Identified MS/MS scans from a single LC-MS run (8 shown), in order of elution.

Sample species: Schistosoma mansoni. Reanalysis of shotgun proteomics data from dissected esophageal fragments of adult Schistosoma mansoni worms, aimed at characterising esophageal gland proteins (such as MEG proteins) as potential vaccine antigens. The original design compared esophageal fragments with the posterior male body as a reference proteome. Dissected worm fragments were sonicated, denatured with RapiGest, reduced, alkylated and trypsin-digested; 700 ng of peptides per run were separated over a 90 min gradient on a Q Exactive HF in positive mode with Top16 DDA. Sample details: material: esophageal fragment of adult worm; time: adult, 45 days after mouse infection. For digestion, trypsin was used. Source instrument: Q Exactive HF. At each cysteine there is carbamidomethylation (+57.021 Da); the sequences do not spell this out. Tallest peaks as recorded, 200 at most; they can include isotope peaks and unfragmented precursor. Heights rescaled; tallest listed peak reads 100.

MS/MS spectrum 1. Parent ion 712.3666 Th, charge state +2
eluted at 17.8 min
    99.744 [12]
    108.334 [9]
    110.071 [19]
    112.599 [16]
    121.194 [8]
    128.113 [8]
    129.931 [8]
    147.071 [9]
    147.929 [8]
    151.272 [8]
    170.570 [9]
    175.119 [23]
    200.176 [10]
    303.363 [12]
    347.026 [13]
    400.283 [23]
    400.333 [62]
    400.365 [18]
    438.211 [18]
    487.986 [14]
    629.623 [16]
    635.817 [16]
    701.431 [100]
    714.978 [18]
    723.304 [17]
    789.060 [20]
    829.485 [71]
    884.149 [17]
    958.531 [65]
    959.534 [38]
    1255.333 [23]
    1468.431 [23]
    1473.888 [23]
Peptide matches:
1) SPSGHEQPSTLKR 90%
Peak identities:
  701.431 y6
  829.485 y7
  958.531 y8
  959.534 y8 iso1
  175.119 y1
  110.071 imm H
  723.304 b7

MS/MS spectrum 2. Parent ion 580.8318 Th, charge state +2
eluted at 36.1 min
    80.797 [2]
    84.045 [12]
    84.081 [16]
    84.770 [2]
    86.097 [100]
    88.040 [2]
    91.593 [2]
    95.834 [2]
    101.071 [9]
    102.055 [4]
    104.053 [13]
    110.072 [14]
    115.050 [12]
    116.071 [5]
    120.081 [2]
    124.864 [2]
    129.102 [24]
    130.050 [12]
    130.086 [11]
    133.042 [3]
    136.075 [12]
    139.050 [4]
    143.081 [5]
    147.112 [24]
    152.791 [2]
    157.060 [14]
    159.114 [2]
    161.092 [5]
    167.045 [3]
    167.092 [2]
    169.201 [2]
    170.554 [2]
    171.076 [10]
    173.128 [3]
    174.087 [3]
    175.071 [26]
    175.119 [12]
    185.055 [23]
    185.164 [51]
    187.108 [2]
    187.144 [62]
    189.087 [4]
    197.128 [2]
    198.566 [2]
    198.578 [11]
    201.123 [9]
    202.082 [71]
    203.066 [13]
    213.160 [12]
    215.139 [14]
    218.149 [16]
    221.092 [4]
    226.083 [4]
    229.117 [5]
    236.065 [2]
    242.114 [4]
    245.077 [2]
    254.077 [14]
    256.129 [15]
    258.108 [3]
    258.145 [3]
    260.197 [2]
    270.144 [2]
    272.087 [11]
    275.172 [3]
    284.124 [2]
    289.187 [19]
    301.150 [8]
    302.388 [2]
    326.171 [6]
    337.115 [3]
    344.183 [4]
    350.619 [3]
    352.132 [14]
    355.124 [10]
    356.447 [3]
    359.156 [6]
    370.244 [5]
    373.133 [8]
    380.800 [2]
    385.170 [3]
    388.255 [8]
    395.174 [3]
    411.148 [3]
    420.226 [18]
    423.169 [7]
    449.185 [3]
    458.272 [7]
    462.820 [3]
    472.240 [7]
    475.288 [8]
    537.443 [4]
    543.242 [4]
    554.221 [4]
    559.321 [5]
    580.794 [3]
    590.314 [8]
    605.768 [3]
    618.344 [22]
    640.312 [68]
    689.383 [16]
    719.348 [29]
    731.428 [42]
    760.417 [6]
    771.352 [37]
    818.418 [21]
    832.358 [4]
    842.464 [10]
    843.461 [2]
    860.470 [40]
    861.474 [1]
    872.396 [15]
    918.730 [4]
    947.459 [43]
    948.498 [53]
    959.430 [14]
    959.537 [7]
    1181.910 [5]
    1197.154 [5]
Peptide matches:
1) IVSTAVDSLQK 90%
Peak identities:
  86.097 imm L/I
  948.498 y9
  185.164 a2
  147.112 y1
  129.102 y1-H2O
  84.081 imm K-NH3
  689.383 y6
  213.160 b2
  84.045 imm Q-NH3
  130.086 y1-NH3
  101.071 imm Q
  590.314 y5
  388.255 y3
  475.288 y4
  760.417 y7
  370.244 y3-H2O
  258.145 y2-NH3
  275.172 y2
  88.040 imm D
Apparently also in the isolation window: DSSTMGYMAAK/2 at m/z 581.25, with b2 203.066, y2 218.149, y3 289.187, y4 420.226, y6 640.312, y7 771.352, y8 872.396, y9 959.430

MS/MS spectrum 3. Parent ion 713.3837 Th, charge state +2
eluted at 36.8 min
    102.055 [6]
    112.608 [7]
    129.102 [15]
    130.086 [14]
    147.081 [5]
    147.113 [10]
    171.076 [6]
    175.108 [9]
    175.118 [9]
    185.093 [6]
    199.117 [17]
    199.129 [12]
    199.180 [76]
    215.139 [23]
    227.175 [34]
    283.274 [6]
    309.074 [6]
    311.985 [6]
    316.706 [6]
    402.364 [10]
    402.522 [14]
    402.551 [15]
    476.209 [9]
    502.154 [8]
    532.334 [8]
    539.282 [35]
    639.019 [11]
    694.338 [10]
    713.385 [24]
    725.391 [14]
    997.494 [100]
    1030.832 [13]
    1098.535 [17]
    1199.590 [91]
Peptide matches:
1) LITTGGGTSVYGTAK 90%
Peak identities:
  997.494 y11
  1199.590 y13
  199.180 a2
  539.282 y5
  227.175 b2
  713.385 p++
  215.139 IT internal
  1098.535 y12
  129.102 y1-H2O
  130.086 y1-NH3
  147.113 y1

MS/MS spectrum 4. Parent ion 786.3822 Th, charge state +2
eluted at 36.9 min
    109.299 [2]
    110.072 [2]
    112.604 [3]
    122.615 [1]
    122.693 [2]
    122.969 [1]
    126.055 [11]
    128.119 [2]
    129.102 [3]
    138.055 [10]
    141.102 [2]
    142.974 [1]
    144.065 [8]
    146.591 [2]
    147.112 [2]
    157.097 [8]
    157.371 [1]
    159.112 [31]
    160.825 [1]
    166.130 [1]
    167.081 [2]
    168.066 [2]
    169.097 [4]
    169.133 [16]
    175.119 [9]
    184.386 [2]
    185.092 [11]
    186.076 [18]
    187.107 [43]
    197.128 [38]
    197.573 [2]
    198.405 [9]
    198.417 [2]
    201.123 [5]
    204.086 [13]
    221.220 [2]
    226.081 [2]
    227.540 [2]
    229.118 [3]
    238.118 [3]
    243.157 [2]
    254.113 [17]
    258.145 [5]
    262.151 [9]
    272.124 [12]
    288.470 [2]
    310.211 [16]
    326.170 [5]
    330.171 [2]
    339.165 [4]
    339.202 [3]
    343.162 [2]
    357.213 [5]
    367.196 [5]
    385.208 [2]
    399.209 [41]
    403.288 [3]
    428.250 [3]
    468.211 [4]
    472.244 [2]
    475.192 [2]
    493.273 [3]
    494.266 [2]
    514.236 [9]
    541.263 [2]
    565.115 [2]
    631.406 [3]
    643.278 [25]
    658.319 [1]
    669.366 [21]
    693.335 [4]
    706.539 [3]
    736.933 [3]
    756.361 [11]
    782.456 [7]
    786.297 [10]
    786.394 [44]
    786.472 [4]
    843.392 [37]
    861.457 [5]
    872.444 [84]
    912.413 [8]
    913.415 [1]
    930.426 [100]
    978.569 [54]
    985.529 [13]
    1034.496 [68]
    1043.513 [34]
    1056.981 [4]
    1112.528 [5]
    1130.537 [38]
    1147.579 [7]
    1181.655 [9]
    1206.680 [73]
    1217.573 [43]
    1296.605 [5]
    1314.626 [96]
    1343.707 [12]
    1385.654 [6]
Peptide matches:
1) SVAPSSLSSIEDHSR 99%
Peak identities:
  930.426 y8
  1314.626 y12
  1217.573 y11
  187.107 b2
  399.209 y3
  1130.537 y10
  843.392 y7
  1043.513 y9
  159.112 a2
  643.278 y5
  254.113 PSS-H2O internal
  272.124 PSS internal
  756.361 y6
  185.092 PS internal
  175.119 y1
  262.151 y2
  514.236 y4
  157.097 PS-CO internal
  912.413 y8-H2O
  1385.654 y13
  1112.528 y10-H2O
  1296.605 y12-H2O
  201.123 SL internal
  258.145 b3
  693.335 y13++
  169.097 b2-H2O
  385.208 PSSL internal
  343.162 APSS internal
  167.081 PS-H2O internal
  110.072 imm H
  913.415 y8-H2O iso1

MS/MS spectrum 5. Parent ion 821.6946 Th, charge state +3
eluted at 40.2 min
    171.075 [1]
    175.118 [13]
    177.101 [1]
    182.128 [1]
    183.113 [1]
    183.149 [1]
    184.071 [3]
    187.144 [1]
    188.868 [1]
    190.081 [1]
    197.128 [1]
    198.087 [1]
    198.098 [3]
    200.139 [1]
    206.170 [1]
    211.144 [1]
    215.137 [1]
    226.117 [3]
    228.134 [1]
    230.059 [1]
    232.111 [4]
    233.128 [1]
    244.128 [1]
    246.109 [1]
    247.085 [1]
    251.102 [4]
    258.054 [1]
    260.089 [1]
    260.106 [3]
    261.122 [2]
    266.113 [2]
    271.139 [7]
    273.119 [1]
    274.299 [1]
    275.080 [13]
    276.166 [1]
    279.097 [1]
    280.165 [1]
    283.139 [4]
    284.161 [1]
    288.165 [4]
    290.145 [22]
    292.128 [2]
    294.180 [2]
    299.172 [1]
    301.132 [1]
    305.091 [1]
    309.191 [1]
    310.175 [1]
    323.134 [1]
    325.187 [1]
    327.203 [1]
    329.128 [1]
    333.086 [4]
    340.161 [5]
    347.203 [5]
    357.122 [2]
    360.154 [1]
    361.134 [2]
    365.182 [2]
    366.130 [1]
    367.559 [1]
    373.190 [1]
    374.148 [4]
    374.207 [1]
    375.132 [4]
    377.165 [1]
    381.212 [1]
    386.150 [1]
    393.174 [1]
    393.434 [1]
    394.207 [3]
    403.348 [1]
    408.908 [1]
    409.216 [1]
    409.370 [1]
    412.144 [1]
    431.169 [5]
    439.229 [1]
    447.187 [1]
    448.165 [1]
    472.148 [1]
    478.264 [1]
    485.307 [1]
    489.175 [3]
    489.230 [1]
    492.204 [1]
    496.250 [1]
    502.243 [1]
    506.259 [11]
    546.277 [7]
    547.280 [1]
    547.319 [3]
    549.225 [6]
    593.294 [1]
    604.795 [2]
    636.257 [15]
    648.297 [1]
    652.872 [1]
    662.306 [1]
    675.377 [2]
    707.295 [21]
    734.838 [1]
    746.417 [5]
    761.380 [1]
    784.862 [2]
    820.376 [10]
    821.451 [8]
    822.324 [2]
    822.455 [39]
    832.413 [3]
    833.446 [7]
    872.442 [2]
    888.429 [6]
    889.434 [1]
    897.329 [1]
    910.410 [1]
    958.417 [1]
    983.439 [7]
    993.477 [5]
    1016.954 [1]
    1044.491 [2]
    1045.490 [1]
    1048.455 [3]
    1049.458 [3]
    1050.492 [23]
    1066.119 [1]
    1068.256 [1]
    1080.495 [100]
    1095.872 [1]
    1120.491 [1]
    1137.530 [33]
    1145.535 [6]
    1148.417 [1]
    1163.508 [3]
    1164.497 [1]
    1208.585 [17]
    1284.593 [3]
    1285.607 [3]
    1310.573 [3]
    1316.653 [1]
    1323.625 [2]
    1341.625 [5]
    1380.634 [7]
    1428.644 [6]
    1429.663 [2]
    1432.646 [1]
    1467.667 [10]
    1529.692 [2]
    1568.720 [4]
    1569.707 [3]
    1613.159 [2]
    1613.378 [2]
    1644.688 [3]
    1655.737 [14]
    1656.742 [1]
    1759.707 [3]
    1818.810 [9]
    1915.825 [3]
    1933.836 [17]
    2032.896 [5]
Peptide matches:
1) GVNCVDYSTSGDKPYLASGSDDR 99%
Peak identities:
  1080.495 y10
  290.145 y2
  707.295 y7
  1933.836 y18
  1208.585 y11
  636.257 y6
  1655.737 y16
  175.118 y1
  275.080 NC internal
  1467.667 y14
  1818.810 y17
  271.139 b3
  1380.634 y13
  983.439 y9
  549.225 y5
  431.169 b4
  2032.896 y19
  374.148 VNC internal
  251.102 YS internal
  232.111 CV-CO internal
  375.132 CVD internal
  1568.720 y15
  260.106 CV internal
  489.175 NCVD internal
  1915.825 y18-H2O
  261.122 PY internal
  1323.625 y12
  361.134 TSGD internal
  604.795 y11++
  784.862 y15++
  266.113 y5-H2O++
  662.306 y12++
  279.097 DY internal
  244.128 DK internal
  260.089 SGD internal
  233.128 PY-CO internal
  374.207 PYL internal
  366.130 DYS internal
  247.085 NC-CO internal
  492.204 y4
  246.109 TSG internal
  273.119 y2-NH3
  958.417 y18-H2O++
  1656.742 y16 iso1
  1016.954 y19++
Apparently also in the isolation window: LTSGFSGCSAQSIATR/2 at m/z 821.89, with b2 215.137, y2 276.166, y3 347.203, b5 506.259, y5 547.319, b6 593.294, y6 675.377, y7 746.417, y8 833.446, y9 993.477, y10 1050.492, y11 1137.530, y12 1284.593, y13 1341.625, y14 1428.644, y15 1529.692

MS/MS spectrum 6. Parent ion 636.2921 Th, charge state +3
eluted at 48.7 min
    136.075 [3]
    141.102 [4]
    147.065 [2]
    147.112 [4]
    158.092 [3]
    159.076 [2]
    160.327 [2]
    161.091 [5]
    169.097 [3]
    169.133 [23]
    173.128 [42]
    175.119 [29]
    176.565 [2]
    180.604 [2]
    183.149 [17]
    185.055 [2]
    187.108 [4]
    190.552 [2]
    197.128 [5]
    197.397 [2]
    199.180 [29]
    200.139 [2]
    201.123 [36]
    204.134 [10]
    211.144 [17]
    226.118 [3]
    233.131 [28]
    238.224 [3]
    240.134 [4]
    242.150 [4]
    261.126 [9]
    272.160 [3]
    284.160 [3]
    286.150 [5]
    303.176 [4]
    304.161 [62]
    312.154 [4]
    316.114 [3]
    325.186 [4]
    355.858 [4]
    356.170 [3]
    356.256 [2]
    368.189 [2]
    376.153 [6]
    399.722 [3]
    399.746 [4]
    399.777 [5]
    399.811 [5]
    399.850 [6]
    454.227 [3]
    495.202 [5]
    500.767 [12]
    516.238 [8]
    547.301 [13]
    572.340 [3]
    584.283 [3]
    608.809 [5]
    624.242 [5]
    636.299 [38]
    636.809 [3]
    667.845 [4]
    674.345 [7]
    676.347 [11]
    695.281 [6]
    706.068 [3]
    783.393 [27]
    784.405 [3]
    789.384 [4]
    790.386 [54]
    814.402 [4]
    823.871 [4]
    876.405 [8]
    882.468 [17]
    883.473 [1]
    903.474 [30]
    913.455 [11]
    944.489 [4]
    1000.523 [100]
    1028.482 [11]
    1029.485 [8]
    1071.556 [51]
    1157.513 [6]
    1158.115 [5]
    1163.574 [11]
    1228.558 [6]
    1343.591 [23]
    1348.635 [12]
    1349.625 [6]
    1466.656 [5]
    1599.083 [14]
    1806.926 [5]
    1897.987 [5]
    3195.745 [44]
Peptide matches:
1) M[Oxidation]LDAEDMVNTVRPDER 90%
Peak identities:
  304.161 y2
  175.119 y1
  233.131 a2
  261.126 b2
  516.238 y4
  376.153 b3
  197.128 b2-CH4SO
  286.150 y2-H2O
  608.809 y10++
  312.154 b3-CH4SO
  823.871 y14++
  158.092 y1-NH3

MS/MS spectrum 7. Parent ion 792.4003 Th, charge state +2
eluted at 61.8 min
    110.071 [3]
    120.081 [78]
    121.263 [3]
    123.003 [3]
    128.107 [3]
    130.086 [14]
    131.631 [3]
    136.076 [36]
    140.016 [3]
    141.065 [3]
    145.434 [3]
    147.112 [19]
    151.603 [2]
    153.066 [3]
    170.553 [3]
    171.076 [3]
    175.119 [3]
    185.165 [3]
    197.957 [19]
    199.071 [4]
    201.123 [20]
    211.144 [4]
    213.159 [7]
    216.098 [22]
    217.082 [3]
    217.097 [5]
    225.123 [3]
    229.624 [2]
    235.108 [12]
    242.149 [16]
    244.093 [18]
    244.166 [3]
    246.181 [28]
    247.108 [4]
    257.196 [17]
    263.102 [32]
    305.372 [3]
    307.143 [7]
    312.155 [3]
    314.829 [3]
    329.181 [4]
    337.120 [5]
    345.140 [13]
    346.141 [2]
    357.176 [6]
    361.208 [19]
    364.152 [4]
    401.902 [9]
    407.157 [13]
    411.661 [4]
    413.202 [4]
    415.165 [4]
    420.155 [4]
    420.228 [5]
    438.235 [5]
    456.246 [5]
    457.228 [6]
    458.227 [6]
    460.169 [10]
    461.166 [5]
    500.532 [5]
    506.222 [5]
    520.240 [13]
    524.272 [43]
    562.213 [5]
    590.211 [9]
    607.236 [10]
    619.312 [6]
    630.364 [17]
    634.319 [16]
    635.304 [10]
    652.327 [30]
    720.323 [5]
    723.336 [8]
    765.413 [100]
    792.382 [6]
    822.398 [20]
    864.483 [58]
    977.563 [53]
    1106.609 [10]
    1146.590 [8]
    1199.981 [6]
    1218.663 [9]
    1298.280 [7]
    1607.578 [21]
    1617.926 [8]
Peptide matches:
1) FDTNELVIQYDVK 99%
Peak identities:
  765.413 y6
  120.081 imm F
  864.483 y7
  977.563 y8
  524.272 y4
  136.076 imm Y
  263.102 b2
  652.327 y5
  246.181 y2
  216.098 TN internal
  147.112 y1
  361.208 y3
  244.093 NE internal
  242.149 IQ internal
  634.319 y5-H2O
  130.086 y1-NH3
  345.140 TNE internal
  407.157 QYD internal
  520.240 IQYD internal
  235.108 a2
  635.304 y5-NH3
  607.236 b5
  1106.609 y9
  460.169 DTNE internal
  590.211 b5-NH3
  213.159 LV internal
  458.227 TNEL internal
  357.176 NEL internal
  506.222 QYDV internal
  720.323 b6
  456.246 NELV internal
  461.166 b4-NH3
  199.071 DT-H2O internal
  364.152 b3
  217.082 DT internal
  185.165 LV-CO internal
  346.141 TNE internal iso1

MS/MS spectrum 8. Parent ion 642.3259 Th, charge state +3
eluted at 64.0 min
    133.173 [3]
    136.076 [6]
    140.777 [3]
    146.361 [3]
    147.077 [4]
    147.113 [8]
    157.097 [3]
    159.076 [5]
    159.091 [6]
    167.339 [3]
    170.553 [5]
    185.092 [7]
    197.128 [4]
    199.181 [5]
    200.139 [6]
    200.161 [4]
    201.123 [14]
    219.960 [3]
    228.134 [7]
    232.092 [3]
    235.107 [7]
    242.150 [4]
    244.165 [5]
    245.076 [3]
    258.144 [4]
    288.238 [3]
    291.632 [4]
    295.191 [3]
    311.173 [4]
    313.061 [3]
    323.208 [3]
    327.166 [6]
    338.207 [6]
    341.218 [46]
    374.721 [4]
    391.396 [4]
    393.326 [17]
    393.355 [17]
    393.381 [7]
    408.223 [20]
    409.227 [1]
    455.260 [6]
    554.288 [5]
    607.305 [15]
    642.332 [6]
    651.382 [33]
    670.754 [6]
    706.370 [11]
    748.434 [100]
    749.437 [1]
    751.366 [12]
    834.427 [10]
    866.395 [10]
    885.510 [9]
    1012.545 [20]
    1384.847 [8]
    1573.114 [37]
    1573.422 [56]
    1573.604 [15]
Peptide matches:
1) VQSGSLLDDFDPPVNPPK 90%
Peak identities:
  748.434 y7
  341.218 y3
  651.382 y6
  408.223 PPVN internal
  147.113 y1
  228.134 b2
  200.139 a2
  455.260 y4
  554.288 b6-H2O
  244.165 y2
  374.721 y7++
  311.173 PVN internal
  258.144 GSL internal
  323.208 y3-H2O
  232.092 SGS internal
  749.437 y7 iso1
  409.227 PPVN internal iso1